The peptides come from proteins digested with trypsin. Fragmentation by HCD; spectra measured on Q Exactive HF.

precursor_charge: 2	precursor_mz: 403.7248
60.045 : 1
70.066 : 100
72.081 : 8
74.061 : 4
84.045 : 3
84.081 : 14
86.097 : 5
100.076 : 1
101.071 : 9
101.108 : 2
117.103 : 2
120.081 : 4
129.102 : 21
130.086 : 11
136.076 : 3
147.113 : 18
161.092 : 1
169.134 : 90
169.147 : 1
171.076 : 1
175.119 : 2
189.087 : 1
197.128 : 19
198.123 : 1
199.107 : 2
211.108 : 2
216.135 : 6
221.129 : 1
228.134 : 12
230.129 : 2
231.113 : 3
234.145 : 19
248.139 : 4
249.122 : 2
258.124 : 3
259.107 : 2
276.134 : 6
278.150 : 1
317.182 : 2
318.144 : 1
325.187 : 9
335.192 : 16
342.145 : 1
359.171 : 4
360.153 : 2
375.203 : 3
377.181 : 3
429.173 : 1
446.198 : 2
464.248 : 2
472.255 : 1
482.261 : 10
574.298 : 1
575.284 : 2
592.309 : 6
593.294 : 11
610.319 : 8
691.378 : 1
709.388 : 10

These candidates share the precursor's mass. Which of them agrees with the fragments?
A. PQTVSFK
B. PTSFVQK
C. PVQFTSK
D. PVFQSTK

Answer: C (PVQFTSK). Matches among the b and y ions: 2 for A, 3 for B, 9 for C and 6 for D.

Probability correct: 99%
Marked peaks: 147.11 y1 +K, 234.15 y2 +S, 335.19 y3 +T, 482.26 y4 +F, 610.32 y5 +Q, 709.39 y6 +V, 197.13 b2 +PV, 325.19 b3 +Q, 472.26 b4 +F, 129.10 y1-H2O, 130.09 y1-NH3, 216.14 y2-H2O, 317.18 y3-H2O, 464.25 y4-H2O, 592.31 y5-H2O, 593.29 y5-NH3, 691.38 y6-H2O, 169.13 a2, 161.09 internal TS-CO, 171.08 internal TS-H2O, 189.09 internal TS, 221.13 internal FT-CO, 228.13 internal VQ, 231.11 internal FT-H2O, 248.14 internal QF-CO, 249.12 internal FT, 276.13 internal QF, 359.17 internal QFT-H2O, 375.20 internal VQF, 377.18 internal QFT, 60.05 imm(S), 70.07 imm(P), 72.08 imm(V), 74.06 imm(T), 84.05 imm(Q-NH3), 84.08 imm(K-NH3), 101.07 imm(Q), 101.11 imm(K), 120.08 imm(F)